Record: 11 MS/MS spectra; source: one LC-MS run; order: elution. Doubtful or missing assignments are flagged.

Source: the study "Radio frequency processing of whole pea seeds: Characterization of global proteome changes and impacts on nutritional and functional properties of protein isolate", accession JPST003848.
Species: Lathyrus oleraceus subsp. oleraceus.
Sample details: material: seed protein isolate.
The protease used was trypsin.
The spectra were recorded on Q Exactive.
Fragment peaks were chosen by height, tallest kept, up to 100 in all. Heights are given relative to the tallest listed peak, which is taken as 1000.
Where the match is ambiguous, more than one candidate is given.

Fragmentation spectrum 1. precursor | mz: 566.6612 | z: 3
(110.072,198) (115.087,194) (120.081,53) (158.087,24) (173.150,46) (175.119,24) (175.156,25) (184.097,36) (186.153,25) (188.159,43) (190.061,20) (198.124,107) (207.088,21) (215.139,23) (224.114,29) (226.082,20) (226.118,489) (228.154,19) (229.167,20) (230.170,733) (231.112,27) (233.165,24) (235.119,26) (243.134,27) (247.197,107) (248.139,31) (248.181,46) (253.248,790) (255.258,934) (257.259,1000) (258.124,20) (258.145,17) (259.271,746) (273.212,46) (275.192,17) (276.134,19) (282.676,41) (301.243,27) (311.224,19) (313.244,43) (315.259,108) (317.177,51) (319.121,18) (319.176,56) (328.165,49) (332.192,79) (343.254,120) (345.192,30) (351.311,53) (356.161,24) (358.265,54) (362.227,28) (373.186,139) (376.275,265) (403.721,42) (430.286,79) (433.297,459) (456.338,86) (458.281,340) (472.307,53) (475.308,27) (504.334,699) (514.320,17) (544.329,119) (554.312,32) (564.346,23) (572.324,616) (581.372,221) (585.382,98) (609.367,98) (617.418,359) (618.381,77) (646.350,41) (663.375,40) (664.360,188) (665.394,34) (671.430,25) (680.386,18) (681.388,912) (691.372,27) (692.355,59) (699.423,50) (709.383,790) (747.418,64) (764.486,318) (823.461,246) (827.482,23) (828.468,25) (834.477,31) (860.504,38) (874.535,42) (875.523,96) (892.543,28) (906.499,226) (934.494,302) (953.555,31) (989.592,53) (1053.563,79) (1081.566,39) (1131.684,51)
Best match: [+229.1629]-K[+100.0160]NHPQFLAGK[+229.1629]
Reliability: 0.90
Modifications: a TMT 6/10/11-plex tag on the N-terminus, succinylation on K1 and a TMT 6/10/11-plex tag on K10 | Chemical formula: C72[13C]8H126N18[15N]2O20 | Mass error: -2.9 ppm | Share of listed intensity explained: 54% | Observed mass: 1696.962 Da
Ions assigned: 110.07 (Imm-H) | 120.08 (Imm-F) | 198.12 (internal PQ-CO) | 226.12 (internal PQ) | 230.17 (whole tag) | 235.12 (internal HP) | 248.14 (internal QF-CO) | 276.13 (internal QF) | 358.27 (y1-H2O) | 373.19 (internal PQF) | 376.28 (y1) | 403.72 (b4(2+)) | 430.29 (a1) | 433.30 (y2) | 458.28 (b1) | 504.33 (y3) | 544.33 (a2) | 554.31 (b2-H2O) | 572.32 (b2) | 617.42 (y4) | 681.39 (a3) | 691.37 (b3-H2O) | 692.36 (b3-NH3) | 709.38 (b3) | 764.49 (y5) | 875.52 (y6-NH3) | 892.54 (y6) | 906.50 (a5) | 934.49 (b5) | 989.59 (y7) | 1053.56 (a6) | 1081.57 (b6)

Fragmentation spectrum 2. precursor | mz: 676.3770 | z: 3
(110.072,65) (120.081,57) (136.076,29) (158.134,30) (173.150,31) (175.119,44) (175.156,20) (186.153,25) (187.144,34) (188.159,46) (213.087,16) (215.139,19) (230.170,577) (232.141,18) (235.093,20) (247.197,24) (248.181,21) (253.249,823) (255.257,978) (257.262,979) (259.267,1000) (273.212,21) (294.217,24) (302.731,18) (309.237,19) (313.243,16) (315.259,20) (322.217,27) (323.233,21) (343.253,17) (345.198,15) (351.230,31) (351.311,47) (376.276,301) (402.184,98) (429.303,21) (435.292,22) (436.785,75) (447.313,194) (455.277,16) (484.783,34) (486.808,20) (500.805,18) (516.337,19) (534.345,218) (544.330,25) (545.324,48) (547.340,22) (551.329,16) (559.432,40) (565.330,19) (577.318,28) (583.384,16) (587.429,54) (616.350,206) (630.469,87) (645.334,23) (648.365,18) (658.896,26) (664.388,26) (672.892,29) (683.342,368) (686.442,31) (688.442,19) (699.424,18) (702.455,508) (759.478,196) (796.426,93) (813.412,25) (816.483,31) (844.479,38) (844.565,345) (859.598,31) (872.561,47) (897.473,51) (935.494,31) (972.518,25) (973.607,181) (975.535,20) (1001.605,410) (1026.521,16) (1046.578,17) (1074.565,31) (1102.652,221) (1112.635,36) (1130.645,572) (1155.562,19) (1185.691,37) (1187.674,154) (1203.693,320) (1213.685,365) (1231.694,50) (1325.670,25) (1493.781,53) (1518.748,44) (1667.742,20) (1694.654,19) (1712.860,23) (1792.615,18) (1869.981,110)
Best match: [+229.1629]-K[+229.1629]N[+0.9840]GLEETIC[+45.9877]SAK[+229.1629]
Reliability: 0.90
Observed mass: 2026.109 Da
Ions assigned: 230.17 (whole tag) | 294.22 (b1(2+)) | 376.28 (y1) | 429.30 (y2-H2O) | 436.79 (b4(2+)) | 447.31 (y2) | 516.34 (y3-H2O) | 534.35 (y3) | 559.43 (a1) | 587.43 (b1) | 616.35 (b7(2+)) | 672.89 (b8(2+)) | 683.34 (y4) | 702.46 (b2) | 759.48 (b3) | 796.43 (y5) | 844.57 (a4) | 872.56 (b4) | 897.47 (y6) | 973.61 (a5) | 1001.61 (b5) | 1026.52 (y7) | 1102.65 (a6) | 1112.64 (b6-H2O) | 1130.65 (b6) | 1155.56 (y8) | 1203.69 (a7) | 1213.69 (b7-H2O) | 1231.69 (b7) | 1325.67 (y10) | 1493.78 (b9)

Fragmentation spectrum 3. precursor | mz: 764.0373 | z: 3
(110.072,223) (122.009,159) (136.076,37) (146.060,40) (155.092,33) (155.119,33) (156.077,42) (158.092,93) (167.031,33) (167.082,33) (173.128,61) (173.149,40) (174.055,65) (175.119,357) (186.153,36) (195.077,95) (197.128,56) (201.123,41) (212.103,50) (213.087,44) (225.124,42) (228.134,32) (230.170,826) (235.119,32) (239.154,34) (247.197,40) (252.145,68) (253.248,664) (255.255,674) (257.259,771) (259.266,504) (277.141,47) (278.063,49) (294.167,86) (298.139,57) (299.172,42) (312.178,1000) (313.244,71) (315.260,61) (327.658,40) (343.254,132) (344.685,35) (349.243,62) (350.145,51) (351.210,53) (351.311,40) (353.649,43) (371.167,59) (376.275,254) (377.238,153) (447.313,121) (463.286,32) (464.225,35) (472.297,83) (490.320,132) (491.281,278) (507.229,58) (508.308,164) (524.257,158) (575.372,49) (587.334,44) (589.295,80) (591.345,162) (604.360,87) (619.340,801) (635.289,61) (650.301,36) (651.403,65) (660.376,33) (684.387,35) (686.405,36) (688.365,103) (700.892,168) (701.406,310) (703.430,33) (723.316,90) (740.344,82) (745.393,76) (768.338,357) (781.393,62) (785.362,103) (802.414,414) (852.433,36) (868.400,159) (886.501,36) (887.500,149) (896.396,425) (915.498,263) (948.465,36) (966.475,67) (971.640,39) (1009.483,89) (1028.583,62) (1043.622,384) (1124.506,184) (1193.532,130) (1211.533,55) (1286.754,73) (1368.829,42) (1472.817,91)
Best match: [+229.1629]-FNQC[+45.9877]QLDTINALEPDHR at M+1
Reliability: 0.85
Not ruled out: none of these [0.15]
Observed mass: 2289.090 Da (M+1 peak)
Ions assigned: 110.07 (Imm-H) | 158.09 (y1-NH3) | 175.12 (y1) | 230.17 (whole tag) | 294.17 (y2-H2O) | 299.17 (internal INA) | 312.18 (y2) | 349.24 (a1) | 350.15 (internal PDH) | 377.24 (b1) | 463.29 (a2) | 491.28 (b2) | 507.23 (y4-NH3) | 524.26 (y4) | 591.35 (a3) | 619.34 (b3) | 635.29 (y5-H2O) | 740.34 (a4) | 768.34 (b4) | 868.40 (a5) | 896.40 (b5) | 1009.48 (b6) | 1124.51 (b7)

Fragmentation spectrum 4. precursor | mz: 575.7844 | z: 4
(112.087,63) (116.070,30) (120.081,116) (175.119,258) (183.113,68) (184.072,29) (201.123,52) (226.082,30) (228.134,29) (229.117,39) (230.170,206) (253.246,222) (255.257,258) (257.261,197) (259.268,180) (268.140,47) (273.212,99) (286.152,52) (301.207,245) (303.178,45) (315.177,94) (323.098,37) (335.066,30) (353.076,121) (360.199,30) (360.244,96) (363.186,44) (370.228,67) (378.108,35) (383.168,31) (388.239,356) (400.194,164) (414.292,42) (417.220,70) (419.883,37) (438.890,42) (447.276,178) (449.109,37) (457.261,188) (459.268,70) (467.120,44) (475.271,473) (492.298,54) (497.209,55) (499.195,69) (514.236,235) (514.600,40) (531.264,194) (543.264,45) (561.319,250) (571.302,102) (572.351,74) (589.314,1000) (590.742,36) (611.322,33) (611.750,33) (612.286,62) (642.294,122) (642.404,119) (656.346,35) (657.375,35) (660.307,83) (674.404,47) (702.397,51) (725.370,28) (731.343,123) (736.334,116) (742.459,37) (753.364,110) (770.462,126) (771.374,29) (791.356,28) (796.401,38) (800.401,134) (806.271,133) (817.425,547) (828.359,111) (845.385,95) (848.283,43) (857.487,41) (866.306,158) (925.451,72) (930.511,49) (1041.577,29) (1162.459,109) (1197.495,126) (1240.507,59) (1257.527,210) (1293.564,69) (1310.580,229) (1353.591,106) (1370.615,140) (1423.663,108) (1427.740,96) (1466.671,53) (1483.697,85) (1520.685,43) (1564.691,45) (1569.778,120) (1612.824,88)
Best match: no reliable match
Observed mass: 2299.108 Da

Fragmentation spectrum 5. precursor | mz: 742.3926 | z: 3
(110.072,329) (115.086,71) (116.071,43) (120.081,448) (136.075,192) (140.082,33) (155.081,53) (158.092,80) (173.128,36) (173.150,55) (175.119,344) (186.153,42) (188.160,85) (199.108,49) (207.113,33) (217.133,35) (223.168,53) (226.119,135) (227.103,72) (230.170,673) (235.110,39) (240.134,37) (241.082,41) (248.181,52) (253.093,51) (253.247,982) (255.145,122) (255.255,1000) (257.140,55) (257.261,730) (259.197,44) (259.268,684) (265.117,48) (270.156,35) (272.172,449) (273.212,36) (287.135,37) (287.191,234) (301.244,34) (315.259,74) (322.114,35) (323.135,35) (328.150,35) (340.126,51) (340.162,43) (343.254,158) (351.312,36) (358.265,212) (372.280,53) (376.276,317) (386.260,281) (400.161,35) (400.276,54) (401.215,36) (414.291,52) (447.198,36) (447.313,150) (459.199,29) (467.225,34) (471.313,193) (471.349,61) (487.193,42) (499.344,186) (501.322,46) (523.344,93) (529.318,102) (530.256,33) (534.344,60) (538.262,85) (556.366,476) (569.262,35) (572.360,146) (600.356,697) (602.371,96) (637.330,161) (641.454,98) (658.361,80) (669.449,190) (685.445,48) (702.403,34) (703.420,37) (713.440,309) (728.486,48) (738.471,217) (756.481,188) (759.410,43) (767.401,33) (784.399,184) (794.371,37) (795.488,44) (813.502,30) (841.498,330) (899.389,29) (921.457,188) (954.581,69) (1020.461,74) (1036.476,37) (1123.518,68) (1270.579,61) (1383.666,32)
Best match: [+229.1629]-IQEIQLFSDHFVAYER at M+1
Reliability: 0.99
Modifications: a TMT 6/10/11-plex tag on the N-terminus | Chemical formula: C100[13C]4H155N24[15N]O29 | Share of listed intensity explained: 36% | Observed mass: 2224.156 Da (M+1 peak)
Ions assigned: 110.07 (Imm-H) | 120.08 (Imm-F) | 136.08 (Imm-Y) | 158.09 (y1-NH3) | 175.12 (y1) | 230.17 (whole tag) | 287.14 (y2-NH3) | 315.26 (a1) | 322.11 (internal SDH-H2O) | 340.13 (internal SDH) | 343.25 (b1) | 400.16 (internal DHF) | 467.23 (y3) | 471.31 (b2) | 487.19 (internal FSDH) | 538.26 (y4) | 572.36 (a3) | 600.36 (b3) | 637.33 (y5) | 685.45 (a4) | 713.44 (b4) | 784.40 (y6) | 813.50 (a5) | 841.50 (b5) | 921.46 (y7) | 954.58 (b6) | 1036.48 (y8) | 1123.52 (y9) | 1270.58 (y10) | 1383.67 (y11)

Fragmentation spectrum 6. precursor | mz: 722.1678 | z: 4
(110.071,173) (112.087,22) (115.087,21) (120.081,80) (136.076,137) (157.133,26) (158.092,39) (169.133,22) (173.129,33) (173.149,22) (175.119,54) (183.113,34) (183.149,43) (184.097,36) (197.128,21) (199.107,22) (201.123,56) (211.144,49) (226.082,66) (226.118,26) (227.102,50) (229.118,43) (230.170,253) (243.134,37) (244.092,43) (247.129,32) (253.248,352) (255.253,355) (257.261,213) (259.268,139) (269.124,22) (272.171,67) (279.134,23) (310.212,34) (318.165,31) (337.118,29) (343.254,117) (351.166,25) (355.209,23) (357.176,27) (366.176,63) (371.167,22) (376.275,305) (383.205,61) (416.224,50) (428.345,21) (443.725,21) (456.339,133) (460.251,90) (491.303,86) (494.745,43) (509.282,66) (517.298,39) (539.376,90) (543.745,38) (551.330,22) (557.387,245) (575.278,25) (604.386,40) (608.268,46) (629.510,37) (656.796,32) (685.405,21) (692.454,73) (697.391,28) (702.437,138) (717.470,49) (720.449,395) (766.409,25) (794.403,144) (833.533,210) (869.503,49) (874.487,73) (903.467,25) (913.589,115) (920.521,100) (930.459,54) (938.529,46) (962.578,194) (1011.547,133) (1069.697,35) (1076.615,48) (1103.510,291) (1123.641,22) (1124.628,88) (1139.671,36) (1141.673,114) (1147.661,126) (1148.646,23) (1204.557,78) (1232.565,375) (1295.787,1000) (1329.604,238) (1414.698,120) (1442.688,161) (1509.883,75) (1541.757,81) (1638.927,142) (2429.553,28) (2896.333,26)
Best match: [+229.1629]-LITYLENAVEVDPERPVLIDK[+229.1629] at M+1
Reliability: 0.99
Modifications: a TMT 6/10/11-plex tag on the N-terminus and a TMT 6/10/11-plex tag on K21 | Chemical formula: C126[13C]8H220N28[15N]2O39 | Share of listed intensity explained: 45% | Observed mass: 2884.642 Da (M+1 peak)
Ions assigned: 112.09 (Imm-R-NH3) | 136.08 (Imm-Y) | 230.17 (whole tag) | 310.21 (internal PVL) | 343.25 (b1) | 357.18 (internal LEN) | 376.28 (y1) | 383.21 (internal PER) | 428.35 (a2) | 456.34 (b2) | 491.30 (y2) | 539.38 (b3-H2O) | 557.39 (b3) | 604.39 (y3) | 692.45 (a4) | 702.44 (b4-H2O) | 717.47 (y4) | 720.45 (b4) | 833.53 (b5) | 869.50 (y13(2+)) | 913.59 (y6) | 962.58 (b6) | 1069.70 (y7) | 1076.62 (b7) | 1147.66 (b8) | 1295.79 (y9) | 1509.88 (y11) | 1638.93 (y12)

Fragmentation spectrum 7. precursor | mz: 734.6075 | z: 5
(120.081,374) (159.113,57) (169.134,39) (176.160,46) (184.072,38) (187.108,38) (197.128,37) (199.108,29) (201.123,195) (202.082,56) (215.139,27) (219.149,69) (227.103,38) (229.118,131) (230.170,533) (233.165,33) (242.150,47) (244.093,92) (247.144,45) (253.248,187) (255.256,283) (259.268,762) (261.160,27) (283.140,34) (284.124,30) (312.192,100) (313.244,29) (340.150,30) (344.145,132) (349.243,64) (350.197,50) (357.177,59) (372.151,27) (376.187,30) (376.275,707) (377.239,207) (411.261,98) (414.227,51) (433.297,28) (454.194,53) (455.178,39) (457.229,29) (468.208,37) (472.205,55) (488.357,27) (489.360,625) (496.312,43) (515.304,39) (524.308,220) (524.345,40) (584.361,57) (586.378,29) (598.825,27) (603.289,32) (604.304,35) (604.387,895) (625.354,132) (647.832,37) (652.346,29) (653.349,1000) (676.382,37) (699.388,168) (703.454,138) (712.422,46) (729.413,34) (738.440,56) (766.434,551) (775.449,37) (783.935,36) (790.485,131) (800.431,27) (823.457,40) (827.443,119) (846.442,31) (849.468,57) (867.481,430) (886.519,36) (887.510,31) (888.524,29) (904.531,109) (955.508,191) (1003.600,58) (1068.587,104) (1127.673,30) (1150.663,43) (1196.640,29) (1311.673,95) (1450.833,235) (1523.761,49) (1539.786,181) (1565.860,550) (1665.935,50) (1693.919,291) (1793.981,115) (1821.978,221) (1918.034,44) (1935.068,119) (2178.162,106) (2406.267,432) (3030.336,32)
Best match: [+229.1629]-FFELTPEK[+229.1629]N[+0.9840]QQLQDLDLFVNSVDLK[+229.1629]
Reliability: 0.50
Not ruled out: [+229.1629]-FFEITPEK[+229.1629]N[+0.9840]QQLQDLDIFVNSVDIK[+229.1629] [0.50]
Leucine and isoleucine cannot be told apart here.
Observed mass: 3668.001 Da
Ions assigned (top candidate): 120.08 (Imm-F) | 159.11 (internal SV-CO) | 184.07 (internal NS-H2O) | 187.11 (internal SV) | 197.13 (internal LT-H2O) | 199.11 (internal TP) | 201.12 (internal DL-CO) | 202.08 (internal NS) | 215.14 (internal LT) | 219.15 (internal FV-CO) | 227.10 (internal PE) | 229.12 (internal DL) | 230.17 (whole tag) | 233.17 (internal LF-CO) | 242.15 (internal QL) | 244.09 (internal N[+0.9840]Q) | 247.14 (internal FV) | 261.16 (internal LF) | 312.19 (internal LTP) | 344.15 (internal DLD) | 349.24 (a1) | 357.18 (internal LQD) | 372.15 (internal N[+0.9840]QQ) | 376.19 (internal DLF) | 376.28 (y1) | 377.24 (b1) | 457.23 (internal DLDL) | 472.21 (internal QDLD) | 489.36 (y2) | 496.31 (a2) | 524.31 (b2) | 584.36 (internal PEK[+229.1629]) | 586.38 (y3-H2O) | 604.39 (y3) | 625.35 (a3) | 653.35 (b3) | 699.39 (internal PEK[+229.1629]N[+0.9840]) | 703.45 (y4) | 729.41 (internal K[+229.1629]N[+0.9840]QQ) | 738.44 (a4) | 766.43 (b4) | 790.49 (y5) | 827.44 (internal PEK[+229.1629]N[+0.9840]Q) | 849.47 (b5-H2O) | 867.48 (b5) | 886.52 (y6-H2O) | 887.51 (y6-NH3) | 904.53 (y6) | 955.51 (internal PEK[+229.1629]N[+0.9840]QQ) | 1003.60 (y7) | 1150.66 (y8) | 1450.83 (b8) | 1565.86 (b9) | 1665.94 (a10) | 1693.92 (b10) | 1793.98 (a11) | 1821.98 (b11) | 1918.03 (b12-NH3) | 1935.07 (b12) | 2178.16 (b14) | 2406.27 (b16)

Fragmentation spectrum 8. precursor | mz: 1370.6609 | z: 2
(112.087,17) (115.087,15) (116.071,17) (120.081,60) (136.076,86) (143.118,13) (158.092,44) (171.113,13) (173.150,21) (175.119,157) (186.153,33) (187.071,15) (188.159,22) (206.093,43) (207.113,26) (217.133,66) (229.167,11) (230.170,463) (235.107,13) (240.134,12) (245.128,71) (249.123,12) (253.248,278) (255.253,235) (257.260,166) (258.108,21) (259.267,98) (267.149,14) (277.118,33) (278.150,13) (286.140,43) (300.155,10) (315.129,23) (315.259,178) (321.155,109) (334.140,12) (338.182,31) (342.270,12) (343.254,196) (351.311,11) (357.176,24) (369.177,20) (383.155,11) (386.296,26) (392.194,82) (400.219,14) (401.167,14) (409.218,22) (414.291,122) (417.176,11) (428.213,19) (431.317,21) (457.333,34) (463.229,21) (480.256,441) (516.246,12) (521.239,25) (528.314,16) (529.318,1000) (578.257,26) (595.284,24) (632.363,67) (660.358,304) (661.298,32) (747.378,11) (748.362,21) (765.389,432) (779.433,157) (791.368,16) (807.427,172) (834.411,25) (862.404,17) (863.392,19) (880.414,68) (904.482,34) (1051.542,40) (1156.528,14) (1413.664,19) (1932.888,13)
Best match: [+229.1629]-IADMFPFFEGTVFEN[+0.9840]GIDAAYR
Reliability: 0.99
Modifications: a TMT 6/10/11-plex tag on the N-terminus and deamidation on N15 | Chemical formula: C125[13C]4H183N26[15N]O37S | Mass error: -0.8 ppm | Share of listed intensity explained: 79% | Observed mass: 2739.307 Da
Ions assigned: 112.09 (Imm-R-NH3) | 120.08 (Imm-F) | 136.08 (Imm-Y) | 143.12 (internal GI-CO) | 158.09 (y1-NH3) | 171.11 (internal GI) | 175.12 (y1) | 187.07 (internal AD) | 207.11 (internal AY-CO) | 217.13 (internal FP-CO) | 230.17 (whole tag) | 235.11 (internal AY) | 245.13 (internal FP) | 249.12 (internal FE-CO) | 258.11 (internal DAA) | 277.12 (internal FE) | 286.14 (internal N[+0.9840]GI) | 300.16 (internal IDA) | 315.26 (a1) | 321.16 (y2-NH3) | 334.14 (internal FEG) | 338.18 (y2) | 343.25 (b1) | 357.18 (internal GIDA) | 386.30 (a2) | 392.19 (y3-NH3) | 401.17 (internal N[+0.9840]GID) | 409.22 (y3) | 414.29 (b2) | 463.23 (y4-NH3) | 480.26 (y4) | 521.24 (internal PFFE) | 529.32 (b3) | 578.26 (y5-NH3) | 595.28 (y5) | 632.36 (a4) | 660.36 (b4) | 747.38 (y7-H2O) | 748.36 (y7-NH3) | 765.39 (y7) | 779.43 (a5) | 807.43 (b5) | 862.40 (y8-H2O) | 863.39 (y8-NH3) | 880.41 (y8) | 904.48 (b6) | 1051.54 (b7) | 1156.53 (y10) | 1413.66 (y13)

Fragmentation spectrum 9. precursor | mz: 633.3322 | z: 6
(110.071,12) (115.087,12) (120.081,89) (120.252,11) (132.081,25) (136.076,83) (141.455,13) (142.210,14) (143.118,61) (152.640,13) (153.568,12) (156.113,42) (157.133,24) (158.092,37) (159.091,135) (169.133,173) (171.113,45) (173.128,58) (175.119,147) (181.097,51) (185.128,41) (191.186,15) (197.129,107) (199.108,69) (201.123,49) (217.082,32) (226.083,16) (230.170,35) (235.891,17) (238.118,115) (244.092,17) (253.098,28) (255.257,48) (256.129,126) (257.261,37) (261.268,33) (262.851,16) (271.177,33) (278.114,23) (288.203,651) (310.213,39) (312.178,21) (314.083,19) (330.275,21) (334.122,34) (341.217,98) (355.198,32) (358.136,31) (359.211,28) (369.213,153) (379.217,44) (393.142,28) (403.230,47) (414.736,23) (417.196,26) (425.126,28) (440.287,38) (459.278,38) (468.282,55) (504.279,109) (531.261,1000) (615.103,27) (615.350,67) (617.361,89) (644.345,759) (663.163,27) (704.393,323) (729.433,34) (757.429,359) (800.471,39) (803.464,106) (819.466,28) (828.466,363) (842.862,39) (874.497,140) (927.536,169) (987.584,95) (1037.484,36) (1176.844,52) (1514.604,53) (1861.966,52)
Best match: [+229.1629]-EGDIIAVPTGIVFWM[+15.9949]YNDQDTPVIAVSLTDIR at M+1
Reliability: 0.45
Not ruled out: [+229.1629]-EGDIIAVPTGIVFW[+15.9949]MYNDQDTPVIAVSLTDIR at M+1 [0.10]; [+229.1629]-EGDIIAVP[+15.9949]TGIVFWMYNDQDTPVIAVSLTDIR at M+1 [0.10]; [+229.1629]-EGDIIAVPTGIVFWMYNDQDTP[+15.9949]VIAVSLTDIR at M+1 [0.10]; none of these [0.25]
These differ only in where the modification sits.
Observed mass: 3793.950 Da (M+1 peak)
Ions assigned (top candidate): 120.08 (Imm-F) | 136.08 (Imm-Y) | 143.12 (internal AV-CO) | 157.13 (internal IA-CO) | 158.09 (y1-NH3) | 159.09 (Imm-W) | 169.13 (internal VP-CO) | 171.11 (internal AV) | 173.13 (internal SL-CO) | 175.12 (y1) | 181.10 (internal PT-H2O) | 185.13 (internal IA) | 197.13 (internal VP) | 199.11 (internal PT) | 201.12 (internal SL) | 217.08 (internal DT) | 230.17 (whole tag) | 238.12 (internal PTG-H2O) | 244.09 (internal DQ) | 256.13 (internal PTG) | 271.18 (y2-NH3) | 278.11 (internal YN) | 288.20 (y2) | 310.21 (internal PVI) | 334.12 (internal WM[+15.9949]) | 355.20 (internal VPTG) | 358.14 (internal NDQ) | 359.21 (b1) | 369.21 (internal AVPT) | 393.14 (internal YND) | 403.23 (y3) | 417.20 (internal SLTD) | 468.28 (internal PTGIV) | 504.28 (y4) | 531.26 (b3) | 615.35 (internal PTGIVF) | 617.36 (y5) | 644.35 (b4) | 704.39 (y6) | 729.43 (a5) | 757.43 (b5) | 800.47 (a6) | 803.46 (y7) | 828.47 (b6) | 874.50 (y8) | 927.54 (b7) | 987.58 (y9)

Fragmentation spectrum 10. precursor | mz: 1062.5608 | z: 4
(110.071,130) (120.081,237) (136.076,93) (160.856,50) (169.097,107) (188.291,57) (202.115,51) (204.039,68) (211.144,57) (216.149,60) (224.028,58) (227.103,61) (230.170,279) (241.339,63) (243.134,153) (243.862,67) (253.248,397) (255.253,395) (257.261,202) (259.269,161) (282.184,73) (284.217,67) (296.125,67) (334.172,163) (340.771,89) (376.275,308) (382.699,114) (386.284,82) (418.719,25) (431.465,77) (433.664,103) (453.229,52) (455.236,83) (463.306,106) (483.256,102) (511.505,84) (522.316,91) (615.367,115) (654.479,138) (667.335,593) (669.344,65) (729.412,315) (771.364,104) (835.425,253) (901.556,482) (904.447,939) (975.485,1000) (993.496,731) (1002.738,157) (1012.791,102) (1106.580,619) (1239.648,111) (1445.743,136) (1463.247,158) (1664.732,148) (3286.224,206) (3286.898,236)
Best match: [+229.1629]-GHAGDPASALLELLDPEQNANFLDHYLDVPIDLSK[+229.1629] at M+1
Reliability: 0.55
Not ruled out: none of these [0.45]
Observed mass: 4246.214 Da (M+1 peak)
Ions assigned: 110.07 (Imm-H) | 120.08 (Imm-F) | 136.08 (Imm-Y) | 169.10 (internal PA) | 211.14 (internal PI) | 227.10 (internal PE) | 230.17 (whole tag) | 243.13 (internal LE) | 334.17 (b5(2+)) | 376.28 (y1) | 382.70 (b6(2+)) | 463.31 (y2) | 667.34 (b5) | 835.43 (b7) | 901.56 (y6) | 904.45 (b8-H2O) | 975.49 (b9-H2O) | 993.50 (b9) | 1106.58 (b10)

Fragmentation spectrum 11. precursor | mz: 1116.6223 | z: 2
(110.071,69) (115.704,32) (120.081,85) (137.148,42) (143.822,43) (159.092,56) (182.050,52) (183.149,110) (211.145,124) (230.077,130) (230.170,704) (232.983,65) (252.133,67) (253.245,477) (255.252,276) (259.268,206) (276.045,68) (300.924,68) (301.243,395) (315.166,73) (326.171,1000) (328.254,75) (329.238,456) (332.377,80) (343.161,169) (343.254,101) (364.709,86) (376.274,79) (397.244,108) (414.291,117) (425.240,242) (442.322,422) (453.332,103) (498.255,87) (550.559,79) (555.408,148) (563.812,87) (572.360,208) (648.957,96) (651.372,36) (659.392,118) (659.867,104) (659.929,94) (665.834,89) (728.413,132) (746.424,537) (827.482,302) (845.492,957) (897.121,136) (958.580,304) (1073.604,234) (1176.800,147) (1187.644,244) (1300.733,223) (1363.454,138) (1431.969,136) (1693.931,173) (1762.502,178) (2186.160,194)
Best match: [+229.1629]-LAGTSSVINDLPLDVVAATF
Reliability: 0.90
Modifications: a TMT 6/10/11-plex tag on the N-terminus | Chemical formula: C98[13C]4H167N22[15N]O32 | Mass error: +2.2 ppm | Share of listed intensity explained: 48% | Observed mass: 2231.230 Da | Termini: one end was not made by the enzyme
Ions assigned: 120.08 (Imm-F) | 230.17 (whole tag) | 326.17 (internal DLP) | 343.16 (internal IND) | 343.25 (b1) | 414.29 (b2) | 425.24 (internal PLDV) | 572.36 (b4) | 659.39 (b5) | 728.41 (b6-H2O) | 746.42 (b6) | 827.48 (b7-H2O) | 845.49 (b7) | 958.58 (b8) | 1187.64 (b10) | 1300.73 (b11)